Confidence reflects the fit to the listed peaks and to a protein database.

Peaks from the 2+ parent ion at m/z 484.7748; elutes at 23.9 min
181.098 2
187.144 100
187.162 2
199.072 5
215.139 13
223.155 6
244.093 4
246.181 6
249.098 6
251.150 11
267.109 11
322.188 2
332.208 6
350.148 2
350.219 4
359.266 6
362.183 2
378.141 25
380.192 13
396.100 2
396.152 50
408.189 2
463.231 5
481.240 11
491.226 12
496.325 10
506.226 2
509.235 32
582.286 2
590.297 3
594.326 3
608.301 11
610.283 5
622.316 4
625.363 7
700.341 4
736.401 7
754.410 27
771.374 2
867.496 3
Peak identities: 187.144 -> a2, 396.152 -> int(EEH), 509.235 -> int(LEEH), 754.410 -> y6, 378.141 -> int(EEH-H2O), 215.139 -> b2, 380.192 -> int(EHL), 251.150 -> int(HL), 267.109 -> int(EH), 496.325 -> y4, 625.363 -> y5, 736.401 -> y6-H2O, 223.155 -> int(HL-CO), 249.098 -> int(EH-H2O), 359.266 -> y3, 246.181 -> y2, 610.283 -> b5, 350.219 -> int(HLV), 867.496 -> y7, 582.286 -> a5, 362.183 -> int(EHL-H2O)
Top candidate: TLEEHLVK
Probability: 99%
Formula: C43H73N11O14
Calculated monoisotopic mass: 967.5338 Da
Precursor error: +1.2 ppm
Explained intensity: 80%

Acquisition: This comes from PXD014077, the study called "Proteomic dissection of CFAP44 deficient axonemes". Organism(s): Leishmania mexicana MHOM/GT/2001/U1103. Protein digestion was performed with trypsin. Fragmentation by HCD; spectra measured on Q Exactive.